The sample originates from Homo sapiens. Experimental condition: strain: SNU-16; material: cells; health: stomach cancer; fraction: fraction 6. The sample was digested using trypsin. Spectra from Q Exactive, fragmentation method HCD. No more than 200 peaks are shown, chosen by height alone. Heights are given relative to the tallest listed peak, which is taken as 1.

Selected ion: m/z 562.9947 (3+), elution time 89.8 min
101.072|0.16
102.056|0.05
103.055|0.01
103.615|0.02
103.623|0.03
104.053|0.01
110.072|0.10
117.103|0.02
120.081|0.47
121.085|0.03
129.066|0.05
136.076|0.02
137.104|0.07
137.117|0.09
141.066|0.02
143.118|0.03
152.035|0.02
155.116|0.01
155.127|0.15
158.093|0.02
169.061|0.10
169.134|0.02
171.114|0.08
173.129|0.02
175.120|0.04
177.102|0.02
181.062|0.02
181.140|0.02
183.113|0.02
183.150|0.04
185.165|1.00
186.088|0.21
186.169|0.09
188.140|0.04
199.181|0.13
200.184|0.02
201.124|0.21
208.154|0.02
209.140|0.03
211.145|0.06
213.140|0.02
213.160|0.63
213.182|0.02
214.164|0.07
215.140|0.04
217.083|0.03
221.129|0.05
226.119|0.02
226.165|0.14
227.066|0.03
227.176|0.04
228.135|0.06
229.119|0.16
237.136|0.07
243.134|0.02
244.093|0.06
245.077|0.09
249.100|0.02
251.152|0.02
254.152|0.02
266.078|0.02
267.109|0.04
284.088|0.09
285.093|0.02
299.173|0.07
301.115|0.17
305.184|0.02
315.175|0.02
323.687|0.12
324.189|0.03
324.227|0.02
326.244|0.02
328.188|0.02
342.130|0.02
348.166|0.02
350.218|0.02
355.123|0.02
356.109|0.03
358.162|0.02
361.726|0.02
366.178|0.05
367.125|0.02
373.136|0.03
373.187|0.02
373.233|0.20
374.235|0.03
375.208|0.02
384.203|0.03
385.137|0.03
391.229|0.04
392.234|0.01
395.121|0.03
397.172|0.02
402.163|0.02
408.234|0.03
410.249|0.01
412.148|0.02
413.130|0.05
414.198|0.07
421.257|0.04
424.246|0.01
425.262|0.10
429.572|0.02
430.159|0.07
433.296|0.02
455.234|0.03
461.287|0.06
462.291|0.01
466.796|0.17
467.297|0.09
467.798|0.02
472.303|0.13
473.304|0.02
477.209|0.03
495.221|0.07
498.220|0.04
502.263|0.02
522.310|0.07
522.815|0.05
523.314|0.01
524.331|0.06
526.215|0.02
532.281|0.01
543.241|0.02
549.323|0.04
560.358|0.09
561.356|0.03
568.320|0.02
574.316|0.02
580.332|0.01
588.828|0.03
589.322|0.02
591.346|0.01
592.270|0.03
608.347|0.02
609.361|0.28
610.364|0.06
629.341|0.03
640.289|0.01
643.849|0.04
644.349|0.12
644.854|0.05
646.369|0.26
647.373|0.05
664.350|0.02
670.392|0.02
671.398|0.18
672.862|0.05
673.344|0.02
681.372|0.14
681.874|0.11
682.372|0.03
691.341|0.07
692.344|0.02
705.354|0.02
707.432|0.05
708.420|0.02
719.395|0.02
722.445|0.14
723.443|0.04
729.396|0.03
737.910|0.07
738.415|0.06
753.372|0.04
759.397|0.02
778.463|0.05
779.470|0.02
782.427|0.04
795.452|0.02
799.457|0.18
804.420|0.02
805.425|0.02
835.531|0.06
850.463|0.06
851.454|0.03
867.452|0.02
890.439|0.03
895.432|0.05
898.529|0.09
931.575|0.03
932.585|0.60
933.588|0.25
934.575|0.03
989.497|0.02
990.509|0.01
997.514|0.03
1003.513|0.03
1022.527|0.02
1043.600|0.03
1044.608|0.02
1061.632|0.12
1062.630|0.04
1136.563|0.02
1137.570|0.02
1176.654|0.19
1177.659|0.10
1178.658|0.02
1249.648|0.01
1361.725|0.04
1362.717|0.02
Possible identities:
* VLLGQDEPLIHVFAK[+8.0142]	99%
Molecular formula: C73[13C]6H127N17[15N]2O21 | Precursor error: +1.6 ppm | Source protein: Proteasome assembly chaperone 3 (PSMG3, Q9BT73) | Residues: 66-80 | Organism: Homo sapiens | Neutral mass: 1685.962 Da | Residues whose order the peaks leave open: V1-L2, G4-Q5
Identified fragments: 185.165 is a2, 213.160 is b2, 932.585 is y8, 120.081 is Imm-F, 609.361 is y5, 933.588 is y8 M+1, 186.088 is internal-GQ, 373.233 is y3, 1176.654 is y10, 466.796 is y8(2+), 301.115 is internal-GQD, 101.072 is Imm-Q, 155.127 is y1, 226.165 is y2, 722.445 is y6, 681.372 is y12(2+), 472.303 is y4, 199.181 is internal-LL-CO, 644.349 is y11-NH3(2+), 1061.632 is y9, 681.874 is y12(2+) M+1, 1177.659 is y10 M+1, 110.072 is Imm-H, 186.169 is a2 M+1, 137.117 is y1-H2O, 467.297 is y8(2+) M+1, 560.358 is internal-PLIHV, 245.077 is internal-DE, 171.114 is internal-LG, 737.910 is y13(2+), 214.164 is b2 M+1, 522.310 is y9-H2O(2+), 414.198 is internal-LGQD, 299.173 is internal-LGQ, 237.136 is internal-HV, 430.159 is internal-GQDE, 244.093 is internal-QD, 461.287 is internal-PLIH, 610.364 is y5 M+1, 211.145 is internal-PL, 835.531 is y7, 738.415 is y13(2+) M+1, 522.815 is y9-H2O(2+) M+1, 644.854 is y11-NH3(2+) M+1, 672.862 is y12-NH3(2+), 102.056 is Imm-E, 183.150 is internal-PL-CO, 723.443 is y6 M+1, 1062.630 is y9 M+1, 227.176 is internal-LL, 643.849 is y11-H2O(2+), 1361.725 is y12, 227.066 is internal-DE-H2O, 209.140 is y2-NH3, 143.118 is internal-LG-CO, 217.083 is internal-DE-CO, 588.828 is y10(2+), 384.203 is internal-HVF, 374.235 is y3 M+1, 561.356 is internal-PLIHV M+1, 729.396 is y13-NH3(2+), 121.085 is Imm-F M+1, 373.136 is internal-QDE, 682.372 is y12(2+) M+2, 350.218 is internal-IHV, 305.184 is y5(2+), 326.244 is b3, 1362.717 is y12 M+1, 158.093 is internal-GQ-CO, 608.347 is b11(2+), 355.123 is internal-QDE-H2O, 1178.658 is y10 M+2, 473.304 is y4 M+1, 324.227 is internal-PLI, 342.130 is internal-DEP, 208.154 is y2-H2O, 251.152 is internal-IH, 361.726 is y6(2+), 200.184 is internal-LL-CO M+1, 467.798 is y8(2+) M+2, 523.314 is y9-H2O(2+) M+2, 462.291 is internal-PLIH M+1